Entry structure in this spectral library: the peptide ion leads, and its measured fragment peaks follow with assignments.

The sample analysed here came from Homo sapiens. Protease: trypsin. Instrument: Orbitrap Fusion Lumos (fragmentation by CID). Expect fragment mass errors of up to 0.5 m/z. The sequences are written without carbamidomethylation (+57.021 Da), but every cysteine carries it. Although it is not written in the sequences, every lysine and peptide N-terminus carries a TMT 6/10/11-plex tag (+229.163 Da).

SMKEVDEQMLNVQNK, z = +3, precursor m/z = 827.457
-----
1. 376.1 → 6 = y1
2. 403.4 → 2
3. 453.7 → 2
4. 467.7 → 7
5. 473.2 → 4
6. 490.3 → 14 = y2
7. 517.3 → 7
8. 574.7 → 55 = b6²⁺
9. 575.5 → 24
10. 600.2 → 2
11. 601.2 → 6 = y3-NH3
12. 602.3 → 3
13. 618.3 → 40 = y3
14. 619.2 → 9 = y3 13C
15. 633.2 → 3
16. 639.0 → 11 = b7²⁺
17. 639.8 → 9
18. 647.3 → 10
19. 648.2 → 2
20. 681.3 → 3
21. 689.7 → 3
22. 703.4 → 45 = b8²⁺
23. 704.2 → 6
24. 713.4 → 2
25. 717.3 → 14 = y4
26. 718.3 → 6 = y4 13C
27. 719.6 → 3
28. 731.3 → 4
29. 740.3 → 4
30. 745.3 → 11
31. 754.9 → 8
32. 759.8 → 3
33. 768.9 → 70 = b9²⁺
34. 769.9 → 15
35. 780.2 → 50
36. 781.2 → 14
37. 792.1 → 3
38. 794.9 → 9
39. 795.7 → 12
40. 796.7 → 3
41. 797.8 → 2
42. 800.3 → 6
43. 801.0 → 2
44. 806.3 → 8
45. 807.2 → 6
46. 810.3 → 3
47. 811.6 → 11
48. 812.6 → 3
49. 813.6 → 2
50. 814.4 → 4 = y5-NH3
51. 815.8 → 12
52. 816.5 → 4
53. 817.2 → 3
54. 821.8 → 8 = p-H2O³⁺
55. 822.7 → 2
56. 842.6 → 3
57. 851.4 → 100
58. 852.5 → 4
59. 868.6 → 3
60. 873.9 → 3
61. 882.5 → 50 = b11²⁺
62. 883.3 → 15
63. 918.2 → 4
64. 927.4 → 3
65. 932.0 → 46 = b12²⁺
66. 932.8 → 14
67. 935.7 → 2
68. 940.5 → 3
69. 944.4 → 11 = y6
70. 945.5 → 10
71. 950.6 → 5
72. 987.3 → 4
73. 992.2 → 6
74. 993.3 → 3
75. 996.1 → 10 = b13²⁺
76. 996.8 → 5
77. 1045.3 → 4
78. 1052.7 → 7
79. 1053.7 → 13
80. 1059.4 → 2
81. 1062.5 → 4
82. 1076.5 → 6
83. 1077.4 → 3
84. 1083.0 → 3
85. 1090.4 → 3
86. 1126.4 → 6
87. 1148.4 → 4 = b6
88. 1149.3 → 2 = b6 13C
89. 1154.0 → 6
90. 1154.9 → 2
91. 1162.7 → 29
92. 1163.5 → 13
93. 1188.3 → 3
94. 1203.4 → 5
95. 1315.6 → 4
96. 1332.5 → 10 = y9
97. 1333.6 → 7 = y9 13C
98. 1334.4 → 2
99. 1537.5 → 2
100. 1649.7 → 3 = b10
-----
Est. probability: 0.99